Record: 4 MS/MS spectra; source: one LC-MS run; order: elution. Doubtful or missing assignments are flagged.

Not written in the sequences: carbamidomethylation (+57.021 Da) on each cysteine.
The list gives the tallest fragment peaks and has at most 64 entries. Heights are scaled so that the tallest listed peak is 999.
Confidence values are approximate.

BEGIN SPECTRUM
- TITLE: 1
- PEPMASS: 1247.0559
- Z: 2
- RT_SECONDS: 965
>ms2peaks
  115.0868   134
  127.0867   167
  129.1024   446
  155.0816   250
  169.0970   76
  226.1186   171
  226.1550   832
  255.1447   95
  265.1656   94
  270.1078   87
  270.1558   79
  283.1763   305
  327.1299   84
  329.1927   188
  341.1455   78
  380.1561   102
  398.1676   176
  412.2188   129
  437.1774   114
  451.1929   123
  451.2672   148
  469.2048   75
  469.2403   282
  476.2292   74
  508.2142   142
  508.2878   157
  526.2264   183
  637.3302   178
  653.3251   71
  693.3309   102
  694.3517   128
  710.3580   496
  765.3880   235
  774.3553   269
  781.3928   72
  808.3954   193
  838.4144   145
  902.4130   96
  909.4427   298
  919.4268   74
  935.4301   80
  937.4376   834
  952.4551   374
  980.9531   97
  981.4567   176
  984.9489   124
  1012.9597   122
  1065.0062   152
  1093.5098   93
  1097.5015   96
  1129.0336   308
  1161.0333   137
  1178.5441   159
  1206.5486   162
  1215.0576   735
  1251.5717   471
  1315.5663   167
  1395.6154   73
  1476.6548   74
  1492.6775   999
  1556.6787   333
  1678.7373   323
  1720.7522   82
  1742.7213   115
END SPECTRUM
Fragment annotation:
mz,ion
329.1927,y3 +GPR
476.2292,y4 +M[Oxidation]
774.3553,y7 +P[Oxidation]GQ
902.4130,y9 +GA
1315.5663,y13
1556.6787,y16 +PGS
1012.9597,y21²⁺
1161.0333,y25²⁺
398.1676,b5
469.2048,b6 +A
526.2264,b7 +G
808.3954,b10 +PKG
937.4376,b11 +E
1178.5441,b14 +PGS
255.1447,y2-NH3
710.3580,y7-CH4SO
781.3928,y8-CH4SO
838.4144,y9-CH4SO
952.4551,y10-CH4SO
1251.5717,y13-CH4SO
1492.6775,y16-CH4SO
1678.7373,y18-CH4SO
980.9531,y21-CH4SO²⁺
1129.0336,y25-CH4SO²⁺
380.1561,b5-H2O
451.1929,b6-H2O
508.2142,b7-H2O
919.4268,b11-H2O
909.4427,a11
1215.0576,prec-CH4SO²⁺
226.1186,internal AGP
283.1763,internal GPK
341.1455,internal DAGP
412.2188,internal PKGE
451.2672,internal PAGPK
508.2878,internal PAGPKG
981.4567,y21-CH4SO²⁺+i
Possible peptides:
1. GDAGPAGPKGEPGSP[Oxidation]GENGAP[Oxidation]GQM[Oxidation]GPR, unlikely, 35%

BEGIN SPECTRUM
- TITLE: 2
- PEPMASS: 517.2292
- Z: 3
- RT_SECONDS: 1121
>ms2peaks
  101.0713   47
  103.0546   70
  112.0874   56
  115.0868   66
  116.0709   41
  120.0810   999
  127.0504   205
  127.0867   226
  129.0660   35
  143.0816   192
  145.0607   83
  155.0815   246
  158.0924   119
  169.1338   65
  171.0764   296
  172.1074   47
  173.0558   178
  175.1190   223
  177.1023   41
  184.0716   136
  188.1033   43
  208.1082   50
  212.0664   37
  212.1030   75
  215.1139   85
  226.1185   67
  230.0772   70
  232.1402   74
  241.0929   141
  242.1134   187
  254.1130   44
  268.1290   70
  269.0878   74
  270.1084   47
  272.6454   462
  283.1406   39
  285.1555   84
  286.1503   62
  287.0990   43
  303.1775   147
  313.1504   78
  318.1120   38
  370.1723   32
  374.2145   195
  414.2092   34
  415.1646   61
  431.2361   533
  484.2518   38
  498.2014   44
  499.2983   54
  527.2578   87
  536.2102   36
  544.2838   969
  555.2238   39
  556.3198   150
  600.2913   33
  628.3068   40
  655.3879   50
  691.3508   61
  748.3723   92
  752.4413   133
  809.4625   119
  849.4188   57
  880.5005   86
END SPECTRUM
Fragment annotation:
mz,ion
175.1190,y1 +R
232.1402,y2 +G
303.1775,y3 +A
374.2145,y4 +A
431.2361,y5 +G
544.2838,y6 +P[Oxidation]
272.6454,y6²⁺
691.3508,y7 +F
748.3723,y8 +G
849.4188,y9 +T
173.0558,b2 +GD
230.0772,b3 +G
287.0990,b4 +G
158.0924,y1-NH3
215.1139,y2-NH3
286.1503,y3-NH3
414.2092,y5-NH3
527.2578,y6-NH3
212.0664,b3-H2O
269.0878,b4-H2O
536.2102,b7-H2O
145.0607,a2
101.0713,internal GA-CO
115.0868,internal AA-CO
127.0867,internal GP-CO
129.0660,internal GA
143.0816,internal AA
155.0815,internal GP
171.0764,internal P[Oxidation]G
212.1030,internal GGP
242.1134,internal P[Oxidation]GA
268.1290,internal GPP[Oxidation]
313.1504,internal P[Oxidation]GAA
318.1120,internal P[Oxidation]GM[Oxidation]
370.1723,internal P[Oxidation]GAAG
415.1646,internal PP[Oxidation]GM[Oxidation]
112.0874,imm. R-NH3
120.0810,imm. F
Possible peptides:
1. GDGGPP[Oxidation]GM[Oxidation]TGFP[Oxidation]GAAGR, possible, 60%
2. GDGGP[Oxidation]P[Oxidation]GMTGFP[Oxidation]GAAGR, unlikely, 5%

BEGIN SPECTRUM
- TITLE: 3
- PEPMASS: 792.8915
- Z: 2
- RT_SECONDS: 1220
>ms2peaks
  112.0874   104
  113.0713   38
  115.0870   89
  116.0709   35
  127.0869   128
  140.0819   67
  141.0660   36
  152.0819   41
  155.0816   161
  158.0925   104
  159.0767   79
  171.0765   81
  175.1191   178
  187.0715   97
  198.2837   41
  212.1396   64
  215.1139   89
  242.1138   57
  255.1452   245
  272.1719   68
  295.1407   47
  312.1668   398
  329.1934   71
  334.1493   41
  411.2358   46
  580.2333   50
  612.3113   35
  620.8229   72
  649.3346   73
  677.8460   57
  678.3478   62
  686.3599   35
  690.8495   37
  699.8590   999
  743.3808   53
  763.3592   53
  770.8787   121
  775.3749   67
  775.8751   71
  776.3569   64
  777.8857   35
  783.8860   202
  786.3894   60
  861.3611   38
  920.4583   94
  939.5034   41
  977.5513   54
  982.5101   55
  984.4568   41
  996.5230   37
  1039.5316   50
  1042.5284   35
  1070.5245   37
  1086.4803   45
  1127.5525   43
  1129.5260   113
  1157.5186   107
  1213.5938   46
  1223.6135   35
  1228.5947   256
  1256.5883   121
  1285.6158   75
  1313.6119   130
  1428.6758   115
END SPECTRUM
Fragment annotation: no assignments
Possible peptides: not identified

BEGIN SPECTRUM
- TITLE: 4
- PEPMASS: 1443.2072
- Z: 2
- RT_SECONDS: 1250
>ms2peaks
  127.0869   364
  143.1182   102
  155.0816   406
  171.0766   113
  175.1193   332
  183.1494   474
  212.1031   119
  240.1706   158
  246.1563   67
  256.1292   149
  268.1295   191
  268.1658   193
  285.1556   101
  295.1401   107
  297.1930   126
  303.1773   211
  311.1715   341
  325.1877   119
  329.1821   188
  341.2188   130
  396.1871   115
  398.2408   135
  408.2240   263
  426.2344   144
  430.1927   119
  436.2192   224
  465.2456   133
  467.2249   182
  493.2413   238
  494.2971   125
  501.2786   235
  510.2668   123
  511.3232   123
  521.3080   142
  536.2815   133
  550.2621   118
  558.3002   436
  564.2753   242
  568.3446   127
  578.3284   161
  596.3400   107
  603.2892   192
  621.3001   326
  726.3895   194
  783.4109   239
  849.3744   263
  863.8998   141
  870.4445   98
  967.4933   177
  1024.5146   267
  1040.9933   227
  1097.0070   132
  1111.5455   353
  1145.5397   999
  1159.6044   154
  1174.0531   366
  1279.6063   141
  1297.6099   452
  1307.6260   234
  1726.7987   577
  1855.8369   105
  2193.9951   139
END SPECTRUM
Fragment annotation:
mz,ion
175.1193,y1 +R
246.1563,y2 +A
303.1773,y3 +G
501.2786,y5 +PT
558.3002,y6 +G
726.3895,y8 +PA
783.4109,y9 +G
870.4445,y10 +S
967.4933,y11 +P
1024.5146,y12 +G
1111.5455,y13 +S
1297.6099,y15 +GE
1097.0070,y25²⁺
1145.5397,y26²⁺ +P
1174.0531,y27²⁺ +G
1307.6260,y30²⁺ +GPI
329.1821,b4
426.2344,b5 +P
596.3400,b7 +IG
1279.6063,y15-H2O
311.1715,b4-H2O
408.2240,b5-H2O
521.3080,b6-H2O
578.3284,b7-H2O
143.1182,a2
398.2408,a5
568.3446,a7
127.0869,internal GP-CO
155.0816,internal GP
171.0766,internal P[Oxidation]G
256.1292,internal TGP
268.1295,internal GPP[Oxidation]
268.1658,internal GPI
325.1877,internal GPIG
430.1927,internal DKGE
467.2249,internal PSGPAG
Possible peptides:
1. GLTGPIGPP[Oxidation]GP[Oxidation]AGAP[Oxidation]GDKGESGPSGPAGPTGAR, possible, 60%
2. GLTGPIGP[Oxidation]P[Oxidation]GPAGAP[Oxidation]GDKGESGPSGPAGPTGAR, unlikely, 15%

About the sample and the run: Sampled organism(s): Homo sapiens. Recorded for this sample: material: anterior tibialis tendon; extract: fascicle (laser capture). The protease used was trypsin. Tandem mass spectra were obtained on Q Exactive.